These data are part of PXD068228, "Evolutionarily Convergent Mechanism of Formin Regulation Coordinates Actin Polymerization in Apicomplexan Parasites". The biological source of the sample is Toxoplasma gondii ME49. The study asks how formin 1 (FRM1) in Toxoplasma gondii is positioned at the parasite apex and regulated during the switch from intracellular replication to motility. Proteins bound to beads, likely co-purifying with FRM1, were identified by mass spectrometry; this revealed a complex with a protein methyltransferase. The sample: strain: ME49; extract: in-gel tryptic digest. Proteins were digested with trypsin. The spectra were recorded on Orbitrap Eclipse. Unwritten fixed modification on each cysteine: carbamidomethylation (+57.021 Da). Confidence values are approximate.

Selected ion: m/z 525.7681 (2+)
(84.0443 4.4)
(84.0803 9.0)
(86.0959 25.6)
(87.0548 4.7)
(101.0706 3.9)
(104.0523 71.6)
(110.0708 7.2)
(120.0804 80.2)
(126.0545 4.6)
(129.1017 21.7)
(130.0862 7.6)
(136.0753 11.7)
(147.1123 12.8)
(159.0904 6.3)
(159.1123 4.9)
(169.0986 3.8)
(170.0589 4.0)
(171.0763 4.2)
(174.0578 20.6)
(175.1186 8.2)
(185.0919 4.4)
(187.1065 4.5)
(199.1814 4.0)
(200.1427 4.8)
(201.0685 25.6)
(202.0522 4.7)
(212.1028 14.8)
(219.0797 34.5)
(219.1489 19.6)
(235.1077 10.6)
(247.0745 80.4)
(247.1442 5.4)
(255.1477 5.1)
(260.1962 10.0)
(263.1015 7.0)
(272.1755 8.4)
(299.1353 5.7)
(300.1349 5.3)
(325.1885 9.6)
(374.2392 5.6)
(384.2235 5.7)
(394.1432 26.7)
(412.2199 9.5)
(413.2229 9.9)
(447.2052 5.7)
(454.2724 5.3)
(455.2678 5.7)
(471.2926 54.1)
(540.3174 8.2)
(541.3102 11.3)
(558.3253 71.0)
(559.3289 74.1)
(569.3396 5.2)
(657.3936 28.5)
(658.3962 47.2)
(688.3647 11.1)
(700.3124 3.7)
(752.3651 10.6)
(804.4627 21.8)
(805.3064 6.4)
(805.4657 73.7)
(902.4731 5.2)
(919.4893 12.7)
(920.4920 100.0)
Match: MDFVSPNLK
How sure: confident, 99%
Mods: none
Molecular formula: C47H75N11O14S
Monoisotopic mass: 1049.5216 Da
Matched intensity: 57%
Bonds covered: 8 of 8
Order not shown by the fragments: none
Fragment annotation: 247.0745: b(2), 120.0804: imm. F, 104.0523: imm. M, 558.3253: y(5), 471.2926: y(4), 219.0797: a(2), 657.3936: y(6), 394.1432: b(3), 86.0959: imm. L/I, 804.4627: y(7), 129.1017: y(1)-H2O, 219.1489: int(FV-CO), 212.1028: int(PN), 147.1123: y(1), 919.4893: y(8), 235.1077: int(DF-CO), 260.1962: y(2), 325.1885: int(PNL), 412.2199: int(SPNL), 84.0803: imm. K-NH3, 540.3174: y(5)-H2O, 130.0862: y(1)-NH3, 263.1015: int(DF), 299.1353: int(SPN), 374.2392: y(3), 247.1442: int(FV), 159.1123: int(VS-CO), 87.0548: imm. N, 187.1065: int(VS), 185.0919: int(SP), 169.0986: int(VS-H2O)